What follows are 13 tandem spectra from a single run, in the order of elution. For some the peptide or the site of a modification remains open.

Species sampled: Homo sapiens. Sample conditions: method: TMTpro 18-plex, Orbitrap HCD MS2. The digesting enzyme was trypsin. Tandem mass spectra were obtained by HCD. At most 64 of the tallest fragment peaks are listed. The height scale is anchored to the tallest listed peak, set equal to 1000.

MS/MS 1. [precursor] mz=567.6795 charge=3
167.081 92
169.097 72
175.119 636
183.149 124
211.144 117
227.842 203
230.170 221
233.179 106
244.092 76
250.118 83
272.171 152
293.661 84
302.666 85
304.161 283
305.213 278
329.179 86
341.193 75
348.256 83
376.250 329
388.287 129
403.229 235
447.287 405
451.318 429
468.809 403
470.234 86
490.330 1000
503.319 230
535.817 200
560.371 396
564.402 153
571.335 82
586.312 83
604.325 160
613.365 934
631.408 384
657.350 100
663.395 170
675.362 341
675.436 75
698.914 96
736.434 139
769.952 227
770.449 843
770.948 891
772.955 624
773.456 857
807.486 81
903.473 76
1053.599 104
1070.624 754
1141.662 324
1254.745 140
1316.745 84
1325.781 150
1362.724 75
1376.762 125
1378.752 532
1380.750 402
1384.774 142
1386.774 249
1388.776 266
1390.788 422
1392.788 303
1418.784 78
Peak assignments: y1 +R at 175.119; y2 +P at 272.171; y3 +S(-18.01) at 341.193; y4 +E at 470.234; y7 +PAK(+304.21) at 1070.624; y7++ at 535.817; y8 +A at 1141.662; y8++ at 571.335; y9 +L at 1254.745; y10 +A at 1325.781; y10++ at 663.395; b1 +(+304.21)-A at 376.250; b2 +A at 447.287; b3 +L at 560.371; b4 +A at 631.408; y7-NH3 at 1053.599; a1 at 348.256; intact tag at 305.213
Top hit: (+304.21)-AALAPAK(+304.21)ES(-18.01)PR (0.80); alternatively (+304.21)-AALAPAK(+304.21)E(-18.01)SPR (0.10)
The fragments leave the site open.

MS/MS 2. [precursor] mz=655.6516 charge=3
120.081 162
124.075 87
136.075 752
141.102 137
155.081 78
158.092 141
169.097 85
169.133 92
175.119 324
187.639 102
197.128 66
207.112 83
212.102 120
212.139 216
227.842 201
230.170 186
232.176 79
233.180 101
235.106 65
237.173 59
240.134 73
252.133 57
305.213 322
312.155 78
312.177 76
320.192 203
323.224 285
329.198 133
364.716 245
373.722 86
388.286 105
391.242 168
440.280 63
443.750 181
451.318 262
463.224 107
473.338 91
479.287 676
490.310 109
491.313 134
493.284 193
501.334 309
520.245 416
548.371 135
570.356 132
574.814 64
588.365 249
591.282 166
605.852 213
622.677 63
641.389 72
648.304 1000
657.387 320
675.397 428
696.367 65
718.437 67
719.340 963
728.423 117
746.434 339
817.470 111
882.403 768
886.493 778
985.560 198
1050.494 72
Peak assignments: y1 +R at 175.119; y5 at 463.224; y6 +G at 520.245; y7 +A at 591.282; y8 +G at 648.304; y9 +A at 719.340; y10 +Y at 882.403; b2 +(+304.21)-PV at 501.334; b3 +S at 588.365; b4 +S at 675.397; b5 +A at 746.434; b6 +A at 817.470; y1-NH3 at 158.092; y12-H3PO4 at 1050.494; b3-H2O at 570.356; b4-H2O at 657.387; b5-H2O at 728.423; b7-H3PO4 at 886.493; b8-H3PO4 at 985.560; a2 at 473.338; a5 at 718.437; int(YA-CO) at 207.112; int(YA) at 235.106; Y immonium at 136.075; intact tag at 305.213
Top hit: (+304.21)-PVSSAAS(+79.97)VYAGAGGSGSR (0.99)

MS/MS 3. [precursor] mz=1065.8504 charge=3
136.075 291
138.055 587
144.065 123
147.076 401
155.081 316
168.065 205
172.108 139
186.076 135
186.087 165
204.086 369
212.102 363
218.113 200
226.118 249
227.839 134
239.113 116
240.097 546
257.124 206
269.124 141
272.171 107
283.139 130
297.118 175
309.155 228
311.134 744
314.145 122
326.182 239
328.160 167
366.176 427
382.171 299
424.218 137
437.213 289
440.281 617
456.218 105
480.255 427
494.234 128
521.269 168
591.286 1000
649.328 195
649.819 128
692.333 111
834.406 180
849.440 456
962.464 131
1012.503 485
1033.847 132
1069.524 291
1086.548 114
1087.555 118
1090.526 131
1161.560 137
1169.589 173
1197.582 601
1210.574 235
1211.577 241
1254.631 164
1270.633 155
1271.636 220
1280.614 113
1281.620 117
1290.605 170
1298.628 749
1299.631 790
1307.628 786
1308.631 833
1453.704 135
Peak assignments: y1 +Q at 147.076; y2 +A at 218.113; y11 at 1210.574; y12 +P at 1307.628; b5 at 849.440; b6 +Y at 1012.503; b7 +G at 1069.524; b8 +Q at 1197.582; b9 +T at 1298.628; y3-H2O at 328.160; y4-H2O at 456.218; y12-NH3 at 1290.605; b9-H2O at 1280.614; a8 at 1169.589; a9 at 1270.633; int(GPG) at 212.102; int(GPGG) at 269.124; int(GPQ) at 283.139; int(PGPG) at 309.155; int(QQG) at 314.145; int(PGPGG) at 366.176; int(PPTQ) at 424.218; int(PGGPQ) at 437.213; int(PPPTQ) at 521.269; int(PPPTQQ) at 649.328; Y immonium at 136.075; y11 iso1 at 1211.577; a9 iso1 at 1271.636; b9-H2O iso1 at 1281.620; b9 iso1 at 1299.631; y12 iso1 at 1308.631
Top hit: (+304.21)-Q(-17.03)QAAYYGQTPGPGGPQPPPTQQGQQQAQ (0.20); alternatively (+304.21)-QQ(-17.03)AAYYGQTPGPGGPQPPPTQQGQQQAQ (0.20)
The fragments leave the site open.

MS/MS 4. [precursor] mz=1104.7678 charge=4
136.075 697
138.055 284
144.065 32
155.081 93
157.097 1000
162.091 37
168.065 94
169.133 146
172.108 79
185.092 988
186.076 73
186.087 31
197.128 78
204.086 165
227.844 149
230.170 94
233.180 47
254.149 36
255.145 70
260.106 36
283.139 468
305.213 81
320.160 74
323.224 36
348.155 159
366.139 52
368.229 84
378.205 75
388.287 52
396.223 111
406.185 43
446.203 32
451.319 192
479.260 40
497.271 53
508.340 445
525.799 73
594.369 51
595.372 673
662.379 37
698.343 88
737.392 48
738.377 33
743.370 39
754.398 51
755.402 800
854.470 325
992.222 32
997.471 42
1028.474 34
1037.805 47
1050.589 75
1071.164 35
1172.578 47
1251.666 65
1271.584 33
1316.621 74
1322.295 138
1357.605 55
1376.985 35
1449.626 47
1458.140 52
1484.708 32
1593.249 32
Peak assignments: y1 +K(+304.21) at 451.319; y2 +G at 508.340; y3 +S at 595.372; y4 +C(+57.02) at 755.402; y4++ at 378.205; y5 +V at 854.470; y7 +PV at 1050.589; y7++ at 525.799; y10 +SGG at 1251.666; y4-H2O at 737.392; y4-NH3 at 738.377; int(GPV) at 254.149; int(VVC(+57.02)S) at 446.203; int(GGK(+304.21)D) at 662.379; Y immonium at 136.075; intact tag at 305.213
Top hit: (+304.21)-GQITS(+79.97)NMFC(+57.02)AGYLEGGK(+304.21)DSC(+57.02)QGDSGGPVVC(+57.02)SGK(+304.21) (0.25); alternatively (+304.21)-GQIT(+79.97)SNMFC(+57.02)AGYLEGGK(+304.21)DSC(+57.02)QGDSGGPVVC(+57.02)SGK(+304.21) (0.15); alternatively (+304.21)-GQITSNMFC(+57.02)AGYLEGGK(+304.21)DS(+79.97)C(+57.02)QGDSGGPVVC(+57.02)SGK(+304.21) (0.15)
The fragments leave the site open.

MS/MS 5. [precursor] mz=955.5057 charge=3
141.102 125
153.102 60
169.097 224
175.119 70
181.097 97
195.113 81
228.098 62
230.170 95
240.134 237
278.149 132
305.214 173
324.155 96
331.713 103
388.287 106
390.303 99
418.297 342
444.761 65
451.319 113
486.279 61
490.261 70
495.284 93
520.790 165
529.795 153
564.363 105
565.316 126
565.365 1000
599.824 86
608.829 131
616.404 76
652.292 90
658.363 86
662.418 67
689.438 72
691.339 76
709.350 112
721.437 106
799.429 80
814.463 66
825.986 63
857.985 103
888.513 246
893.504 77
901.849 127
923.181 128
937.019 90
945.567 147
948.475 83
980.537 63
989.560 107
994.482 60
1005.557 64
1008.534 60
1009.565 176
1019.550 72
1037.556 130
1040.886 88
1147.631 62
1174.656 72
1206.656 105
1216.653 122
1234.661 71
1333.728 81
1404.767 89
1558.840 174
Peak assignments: none made
Top hit: no peptide assigned

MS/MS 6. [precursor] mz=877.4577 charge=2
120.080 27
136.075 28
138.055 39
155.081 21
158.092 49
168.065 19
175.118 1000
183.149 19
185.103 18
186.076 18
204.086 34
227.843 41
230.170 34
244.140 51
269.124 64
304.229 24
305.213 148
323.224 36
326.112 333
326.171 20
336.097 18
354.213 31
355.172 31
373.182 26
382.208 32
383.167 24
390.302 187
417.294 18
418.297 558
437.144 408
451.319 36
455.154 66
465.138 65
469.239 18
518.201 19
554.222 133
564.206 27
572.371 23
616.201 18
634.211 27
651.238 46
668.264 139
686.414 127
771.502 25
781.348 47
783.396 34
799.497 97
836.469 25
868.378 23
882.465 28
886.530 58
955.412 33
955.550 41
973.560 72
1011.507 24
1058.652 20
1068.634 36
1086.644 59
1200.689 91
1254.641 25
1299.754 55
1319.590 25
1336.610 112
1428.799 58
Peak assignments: y1 +R at 175.118; y2 +C(+47.98) at 326.112; y3 +E at 455.154; y4 +V at 554.222; y5 +N at 668.264; y6 +L at 781.348; y7 +S at 868.378; y8 +S at 955.412; y12 at 1336.610; b1 +(+304.21)-L at 418.297; b3 +PG at 572.371; b4 +N at 686.414; b5 +I at 799.497; b6 +S at 886.530; b7 +S at 973.560; b8 +L at 1086.644; b9 +N at 1200.689; b10 +V at 1299.754; b11 +E at 1428.799; y1-NH3 at 158.092; y3-H2O at 437.144; y5-NH3 at 651.238; y12-NH3 at 1319.590; b7-H2O at 955.550; b8-H2O at 1068.634; a1 at 390.302; a5 at 771.502; a8 at 1058.652; int(PG) at 155.081; int(PGN) at 269.124; int(PGNI) at 382.208; int(PGNIS) at 469.239; intact tag at 305.213
Top hit: (+304.21)-LPGNISSLNVEC(+47.98)R (0.90)

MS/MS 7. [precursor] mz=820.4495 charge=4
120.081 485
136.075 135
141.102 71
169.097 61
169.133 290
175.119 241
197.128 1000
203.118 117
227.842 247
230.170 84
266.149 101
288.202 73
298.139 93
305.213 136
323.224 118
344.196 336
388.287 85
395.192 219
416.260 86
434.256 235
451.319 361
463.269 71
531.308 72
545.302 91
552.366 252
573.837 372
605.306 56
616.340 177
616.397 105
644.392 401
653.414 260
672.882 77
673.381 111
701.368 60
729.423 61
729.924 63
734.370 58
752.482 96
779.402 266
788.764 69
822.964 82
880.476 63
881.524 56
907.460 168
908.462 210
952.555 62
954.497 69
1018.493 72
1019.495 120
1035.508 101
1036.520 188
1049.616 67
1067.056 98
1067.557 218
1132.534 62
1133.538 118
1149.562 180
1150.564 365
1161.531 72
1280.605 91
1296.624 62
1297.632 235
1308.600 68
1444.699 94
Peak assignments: y1 +K(+304.21) at 451.319; y2 +T at 552.366; y3 +T at 653.414; y4 +V at 752.482; y5 +E at 881.524; y6 +A at 952.555; y7 +P at 1049.616; y8++ +P at 573.837; b1 +(+304.21)-E at 434.256; b2 +P at 531.308; b3 +L at 644.392; b9++ at 672.882; b10++ +I at 729.423; b15++ at 1067.056; a3 at 616.397; int(PPA) at 266.149; int(PAE) at 298.139; int(PPAE) at 395.192; int(PPIQQH) at 701.368; intact tag at 305.213; b9++ iso1 at 673.381; b10++ iso1 at 729.924; b15++ iso1 at 1067.557
Top hit: (+304.21)-EPLPPIQQHIWN(+0.98)M(+15.99)LNPPAEVTTK(+304.21) (0.45); alternatively (+304.21)-EPLPPIQQHIWNM(+15.99)LN(+0.98)PPAEVTTK(+304.21) (0.40); alternatively (+304.21)-EPLPPIQQHIW(+15.99)N(+0.98)MLNPPAEVTTK(+304.21) (0.10)
The fragments leave the site open.

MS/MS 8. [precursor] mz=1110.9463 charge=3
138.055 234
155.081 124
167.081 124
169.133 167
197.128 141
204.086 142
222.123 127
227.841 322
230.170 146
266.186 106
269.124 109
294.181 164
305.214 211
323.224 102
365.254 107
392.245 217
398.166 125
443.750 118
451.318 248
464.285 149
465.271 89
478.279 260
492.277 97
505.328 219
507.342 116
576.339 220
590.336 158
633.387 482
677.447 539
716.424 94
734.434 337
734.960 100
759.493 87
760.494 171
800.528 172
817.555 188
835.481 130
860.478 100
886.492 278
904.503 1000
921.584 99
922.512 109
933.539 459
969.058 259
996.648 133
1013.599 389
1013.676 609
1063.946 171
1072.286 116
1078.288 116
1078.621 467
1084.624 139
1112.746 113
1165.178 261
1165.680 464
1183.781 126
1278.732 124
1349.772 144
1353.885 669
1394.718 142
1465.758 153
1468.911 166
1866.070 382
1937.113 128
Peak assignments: y1 +K(+304.21) at 451.318; y4 +PLR at 817.555; y6 +PV at 1013.676; y6++ at 507.342; y7 +V at 1112.746; y8 +A at 1183.781; y10 +GL at 1353.885; y10++ at 677.447; y11 +N(+0.98) at 1468.911; y11++ at 734.960; y15 at 1866.070; y15++ at 933.539; y16 +A at 1937.113; y16++ at 969.058; y20++ at 1165.178; b1 +(+304.21)-S at 392.245; b2 +L at 505.328; b3 +Q at 633.387; b4 +T at 734.434; b5 +T at 835.481; b10 at 1394.718; b11 +A at 1465.758; y4-NH3 at 800.528; y6-NH3 at 996.648; b4-H2O at 716.424; b6-H3PO4 at 904.503; p-H3PO4+++ at 1078.288; int(PG) at 155.081; int(PV-CO) at 169.133; int(PV) at 197.128; int(PGN) at 269.124; int(PPV) at 294.181; int(PGNE) at 398.166; int(PPVVA) at 464.285; intact tag at 305.214; y20++ iso1 at 1165.680
Top hit: (+304.21)-SLQTTS(+79.97)PPVVAPGNEN(+0.98)GLAVPVPLRK(+304.21) (0.90)

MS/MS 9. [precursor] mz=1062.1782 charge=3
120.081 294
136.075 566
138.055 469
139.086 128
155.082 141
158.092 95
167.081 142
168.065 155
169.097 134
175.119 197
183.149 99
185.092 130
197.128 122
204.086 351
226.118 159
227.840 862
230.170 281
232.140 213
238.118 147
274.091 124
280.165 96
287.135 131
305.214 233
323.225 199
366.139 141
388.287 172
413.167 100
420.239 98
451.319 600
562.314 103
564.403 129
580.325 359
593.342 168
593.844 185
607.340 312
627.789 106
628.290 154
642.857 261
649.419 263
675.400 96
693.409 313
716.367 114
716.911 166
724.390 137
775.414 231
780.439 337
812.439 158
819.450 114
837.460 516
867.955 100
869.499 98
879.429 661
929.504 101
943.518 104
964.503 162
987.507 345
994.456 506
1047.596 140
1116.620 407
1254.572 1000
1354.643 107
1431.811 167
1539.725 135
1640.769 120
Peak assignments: y1 +R at 175.119; y2 +G at 232.140; y6 at 716.367; y7 +Y at 879.429; b3 +(+304.21)-TSS at 580.325; b4 +I at 693.409; b5 +S at 780.439; b6 +G at 837.460; b8 +PL at 1047.596; y1-NH3 at 158.092; b3-H2O at 562.314; b4-H2O at 675.400; b6-H2O at 819.450; b9-H3PO4 at 1116.620; int(TGQ) at 287.135; Y immonium at 136.075; intact tag at 305.214
Top hit: (+304.21)-TSSISGPLS(+79.97)PAYTGQVPYNYNQLEGR with an M+1 precursor (0.80); alternatively (+304.21)-TSSISGPLSPAYTGQVPY(+79.97)N(+0.98)YNQLEGR (0.05)

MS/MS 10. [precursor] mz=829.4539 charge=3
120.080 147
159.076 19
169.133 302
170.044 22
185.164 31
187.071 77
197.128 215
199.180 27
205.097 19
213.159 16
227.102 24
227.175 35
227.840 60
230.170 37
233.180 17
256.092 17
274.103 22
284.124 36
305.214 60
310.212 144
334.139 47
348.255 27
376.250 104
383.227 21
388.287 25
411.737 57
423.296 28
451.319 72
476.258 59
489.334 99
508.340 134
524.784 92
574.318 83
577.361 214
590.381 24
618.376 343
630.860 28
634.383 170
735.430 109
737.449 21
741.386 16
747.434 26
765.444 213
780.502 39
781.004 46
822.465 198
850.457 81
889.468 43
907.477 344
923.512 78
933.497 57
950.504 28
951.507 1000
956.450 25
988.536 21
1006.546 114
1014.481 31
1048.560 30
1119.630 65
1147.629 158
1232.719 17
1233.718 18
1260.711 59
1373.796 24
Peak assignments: none made
Top hit: none found

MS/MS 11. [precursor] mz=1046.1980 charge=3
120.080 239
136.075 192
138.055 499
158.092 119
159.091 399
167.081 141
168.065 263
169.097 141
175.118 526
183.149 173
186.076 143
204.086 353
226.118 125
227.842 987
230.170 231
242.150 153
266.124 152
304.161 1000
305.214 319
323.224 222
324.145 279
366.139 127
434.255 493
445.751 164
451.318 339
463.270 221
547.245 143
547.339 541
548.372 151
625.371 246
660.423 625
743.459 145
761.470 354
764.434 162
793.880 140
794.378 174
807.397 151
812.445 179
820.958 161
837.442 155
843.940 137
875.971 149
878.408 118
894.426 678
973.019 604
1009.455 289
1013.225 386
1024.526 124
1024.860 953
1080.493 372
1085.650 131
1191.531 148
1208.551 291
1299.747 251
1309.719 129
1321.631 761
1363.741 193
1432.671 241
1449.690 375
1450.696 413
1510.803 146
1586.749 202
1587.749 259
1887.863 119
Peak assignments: y1 +R at 175.118; y2 +E at 304.161; y4 +QD at 547.245; y6 +FI at 807.397; y7 +S at 894.426; y8 +D at 1009.455; y9 +A at 1080.493; y10 +Q at 1208.551; y11 +L at 1321.631; y12 +Q at 1449.690; y13 +H at 1586.749; y13++ at 793.880; y15 +DW at 1887.863; b1 +(+304.21)-E at 434.255; b2 +L at 547.339; b3 +L at 660.423; b4 +T at 761.470; b9 at 1363.741; b11++ +WH at 843.940; y1-NH3 at 158.092; y10-NH3 at 1191.531; y12-NH3 at 1432.671; y14-NH3++ at 878.408; b4-H2O at 743.459; b7-CH4SO at 1085.650; b9-CH4SO at 1299.747; p-CH4SO+++ at 1024.526; int(QL) at 242.150; int(HQ) at 266.124; int(WH) at 324.145; F immonium at 120.080; W immonium at 159.091; intact tag at 305.214; y13++ iso1 at 794.378; p-CH4SO+++ iso1 at 1024.860; y12 iso1 at 1450.696; y13 iso1 at 1587.749
Top hit: (+304.21)-ELLTM(+15.99)QLVDWHQLQADSFIQDER with an M+1 precursor (0.99)

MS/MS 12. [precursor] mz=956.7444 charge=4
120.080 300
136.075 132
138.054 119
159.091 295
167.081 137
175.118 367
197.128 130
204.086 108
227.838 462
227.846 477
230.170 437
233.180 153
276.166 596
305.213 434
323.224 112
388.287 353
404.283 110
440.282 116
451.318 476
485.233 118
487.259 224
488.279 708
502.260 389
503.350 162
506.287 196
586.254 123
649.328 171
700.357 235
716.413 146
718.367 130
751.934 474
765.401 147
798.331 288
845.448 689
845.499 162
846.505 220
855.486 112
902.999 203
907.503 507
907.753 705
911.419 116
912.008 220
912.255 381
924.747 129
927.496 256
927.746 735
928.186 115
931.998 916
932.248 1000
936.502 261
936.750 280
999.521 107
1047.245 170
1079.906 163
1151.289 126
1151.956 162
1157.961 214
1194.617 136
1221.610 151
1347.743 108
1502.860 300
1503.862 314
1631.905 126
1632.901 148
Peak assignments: y1 +R at 175.118; y2 +T at 276.166; y4 +PE at 502.260; y5 +F at 649.328; y7 +PV at 845.448; y10 +PQK(+304.21) at 1502.860; y10++ at 751.934; y11 +E at 1631.905; b3 +(+304.21)-GGS(+79.97) at 586.254; b5 +PD at 798.331; b6 +L at 911.419; b8++ +WK(+304.21) at 765.401; y4-NH3 at 485.233; b3-H3PO4 at 488.279; b5-H3PO4 at 700.357; b7-H3PO4 at 999.521; b8-H3PO4++ at 716.413; F immonium at 120.080; W immonium at 159.091; intact tag at 305.213; y10 iso1 at 1503.862; y11 iso1 at 1632.901
Top hit: (+304.21)-GGS(+79.97)PDLWK(+304.21)SS(+79.97)FFIEPQK(+304.21)PVFPETR with an M+2 precursor (0.55); alternatively (+304.21)-GGS(+79.97)PDLWK(+304.21)S(+79.97)SFFIEPQK(+304.21)PVFPETR with an M+2 precursor (0.40)
The fragments leave the site open.

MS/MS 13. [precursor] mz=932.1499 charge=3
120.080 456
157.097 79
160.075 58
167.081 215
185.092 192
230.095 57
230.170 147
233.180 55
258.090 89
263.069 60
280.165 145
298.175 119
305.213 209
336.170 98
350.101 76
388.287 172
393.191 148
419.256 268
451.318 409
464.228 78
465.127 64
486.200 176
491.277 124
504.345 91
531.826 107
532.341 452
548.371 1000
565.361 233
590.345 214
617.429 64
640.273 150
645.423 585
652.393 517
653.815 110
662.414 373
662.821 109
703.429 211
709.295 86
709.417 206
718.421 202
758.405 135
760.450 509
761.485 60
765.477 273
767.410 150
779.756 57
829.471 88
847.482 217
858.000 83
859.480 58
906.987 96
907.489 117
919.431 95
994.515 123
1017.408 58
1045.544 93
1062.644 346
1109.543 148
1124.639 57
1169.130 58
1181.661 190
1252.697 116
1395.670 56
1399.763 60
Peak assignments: y1 +K(+304.21) at 451.318; y2 +P at 548.371; y3 +N at 662.414; y4 +V at 761.485; y7 +FS(-18.01)F at 1124.639; y8 +G at 1181.661; y9 +A at 1252.697; y10 +F at 1399.763; b1 +(+304.21)-N at 419.256; b2 +L at 532.341; b3 +I at 645.423; b4 +D at 760.450; b5 +S at 847.482; b6 +M(+15.99) at 994.515; b7 +D at 1109.543; b10 +QSA at 1395.670; b5-H2O at 829.471; b7-CH4SO at 1045.544; a2 at 504.345; a3 at 617.429; int(M(+15.99)D) at 263.069; int(DSM(+15.99)) at 350.101; int(DSM(+15.99)D) at 465.127; F immonium at 120.080; intact tag at 305.213
Top hit: (+304.21)-NLIDSM(+15.99)DQSAFAGFS(-18.01)FVNPK(+304.21) (0.85)